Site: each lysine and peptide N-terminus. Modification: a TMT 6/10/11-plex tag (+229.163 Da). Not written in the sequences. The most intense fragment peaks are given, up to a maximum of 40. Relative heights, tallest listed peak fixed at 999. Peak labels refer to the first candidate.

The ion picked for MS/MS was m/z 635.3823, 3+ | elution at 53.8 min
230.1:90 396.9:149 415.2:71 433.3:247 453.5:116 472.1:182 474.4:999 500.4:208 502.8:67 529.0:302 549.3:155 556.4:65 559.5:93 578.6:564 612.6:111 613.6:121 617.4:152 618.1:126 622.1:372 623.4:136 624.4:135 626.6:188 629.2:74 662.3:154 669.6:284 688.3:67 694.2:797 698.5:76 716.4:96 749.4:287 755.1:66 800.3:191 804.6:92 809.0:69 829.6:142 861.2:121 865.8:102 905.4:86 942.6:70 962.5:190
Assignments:
549.3 y4+
662.3 y5+
749.4 y6+
905.4 y8+
453.5 y8++
962.5 y9+
829.6 b5+
942.6 b6+
500.4 b7++
529.0 b8++
578.6 b9++
622.1 b10++
800.3 b13++
865.8 b14++
698.5 b4-H2O+
669.6 b11-H2O++
Candidates: {"LIIFILGGVSLNEMR": 0.99}
Modifications: only the fixed ones; Molecular formula: C85[13C]4H151N20[15N]O22S; Precursor mass error: +4.3 ppm; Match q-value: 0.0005; Protein's organism: Homo sapiens; Measured neutral mass: 1903.125 Da; Order not shown by the fragments: L1-I5, N12-E13

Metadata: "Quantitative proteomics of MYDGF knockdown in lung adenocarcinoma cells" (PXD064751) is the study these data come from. This sample is of Homo sapiens origin. Digestion was done with trypsin. Note that the data were acquired on Orbitrap Fusion Lumos with CID fragmentation. Expect fragment mass errors of up to 0.5 m/z.